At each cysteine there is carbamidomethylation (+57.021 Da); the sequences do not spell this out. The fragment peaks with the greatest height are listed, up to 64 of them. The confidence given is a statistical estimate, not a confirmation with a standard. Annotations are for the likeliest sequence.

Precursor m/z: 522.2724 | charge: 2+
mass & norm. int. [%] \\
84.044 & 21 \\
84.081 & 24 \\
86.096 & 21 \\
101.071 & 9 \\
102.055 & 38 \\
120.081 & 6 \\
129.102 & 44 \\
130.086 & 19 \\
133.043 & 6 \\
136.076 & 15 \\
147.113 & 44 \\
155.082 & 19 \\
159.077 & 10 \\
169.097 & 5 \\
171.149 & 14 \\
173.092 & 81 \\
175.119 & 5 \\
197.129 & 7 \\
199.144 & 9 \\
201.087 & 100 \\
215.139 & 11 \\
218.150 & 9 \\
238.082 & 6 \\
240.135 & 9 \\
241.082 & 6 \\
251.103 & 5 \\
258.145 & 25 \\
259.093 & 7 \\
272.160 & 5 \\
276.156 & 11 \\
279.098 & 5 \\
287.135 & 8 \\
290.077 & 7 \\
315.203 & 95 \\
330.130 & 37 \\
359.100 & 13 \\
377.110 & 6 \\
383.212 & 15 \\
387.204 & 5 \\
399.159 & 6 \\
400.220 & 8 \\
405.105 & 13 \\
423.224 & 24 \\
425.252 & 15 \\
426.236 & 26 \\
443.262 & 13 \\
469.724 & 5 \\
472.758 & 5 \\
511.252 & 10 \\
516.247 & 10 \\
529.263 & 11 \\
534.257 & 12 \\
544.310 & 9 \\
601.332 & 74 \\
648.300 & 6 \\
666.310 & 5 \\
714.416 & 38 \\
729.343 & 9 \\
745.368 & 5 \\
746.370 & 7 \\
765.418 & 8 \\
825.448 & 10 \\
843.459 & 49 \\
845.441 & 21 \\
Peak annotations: 147.113 -> y1 | 218.150 -> y2 | 315.203 -> y3 | 272.160 -> b2 | 729.343 -> b6 | 129.102 -> y1-H2O | 130.086 -> y1-NH3 | 84.081 -> Imm-K-NH3 | 86.096 -> Imm-L/I
Leading candidate: [+42.0106]-TKIN[+0.9840]NN[+0.9840]PAK
Probability: 45%
Other contenders: [+42.0106]-TKIN[+0.9840]N[+0.9840]NPAK 25%; [+42.0106]-TKINN[+0.9840]N[+0.9840]PAK 25%
Localization is not certain.
Observed mass: 1042.530 Da

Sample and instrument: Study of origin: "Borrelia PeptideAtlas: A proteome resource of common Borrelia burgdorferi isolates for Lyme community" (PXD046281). Source species: Borreliella burgdorferi. Sample details: run type: fraction series; strain: B31-5A4; extract: total proteome, high pH reversed-phase fractionation; fraction: fraction 4.